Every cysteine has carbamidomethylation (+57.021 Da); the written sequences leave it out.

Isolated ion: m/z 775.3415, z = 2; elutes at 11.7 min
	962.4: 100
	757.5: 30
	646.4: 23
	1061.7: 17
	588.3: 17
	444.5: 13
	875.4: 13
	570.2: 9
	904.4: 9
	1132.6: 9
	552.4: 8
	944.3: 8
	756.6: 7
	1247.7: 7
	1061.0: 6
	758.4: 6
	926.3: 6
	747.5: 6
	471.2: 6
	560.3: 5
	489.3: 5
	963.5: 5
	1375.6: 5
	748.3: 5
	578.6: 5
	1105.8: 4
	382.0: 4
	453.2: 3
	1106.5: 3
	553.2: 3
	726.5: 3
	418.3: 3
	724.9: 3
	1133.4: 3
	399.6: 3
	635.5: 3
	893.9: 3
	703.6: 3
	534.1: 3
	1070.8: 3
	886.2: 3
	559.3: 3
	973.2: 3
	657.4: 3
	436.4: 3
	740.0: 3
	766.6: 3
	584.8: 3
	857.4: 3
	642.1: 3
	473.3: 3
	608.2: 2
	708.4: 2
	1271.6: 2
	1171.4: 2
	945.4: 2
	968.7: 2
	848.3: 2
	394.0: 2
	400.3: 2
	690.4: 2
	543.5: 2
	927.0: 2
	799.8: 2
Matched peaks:
* 444.5 = y4
* 559.3 = y5
* 646.4 = y6
* 875.4 = y8
* 962.4 = y9
* 1061.7 = y10
* 1132.6 = y11
* 1247.7 = y12
* 418.3 = b5
* 489.3 = b6
* 588.3 = b7
* 904.4 = b10
* 1106.5 = b12
* 1375.6 = b15
* 757.5 = y7-NH3
* 857.4 = y8-H2O
* 400.3 = b5-H2O
* 471.2 = b6-H2O
* 570.2 = b7-H2O
* 657.4 = b8-H2O
* 560.3 = a7
Best candidate: AGSSDAVSTQSDGPDR, probability 99%
Modified residues: none
Molecular formula: C59H96N20O29
Matched intensity: 65%
Bonds covered: 9 of 15
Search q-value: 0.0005
Source protein: Stage 0 sporulation protein A homolog (FXB42_04015, A0A5D0WU60)
Position in protein: 127-142
Stretches of unproven order: A1-S4, T9-Q10, G13-D15

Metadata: Species listed for the study: Acetobacterium wieringae and Anaerotignum neopropionicum DSM 3847. Proteins were subjected to digestion with trypsin. Mass spectrometer: LTQ Orbitrap. Fragmentation method: CID. MS2 resolution: low (0.5 m/z tolerance).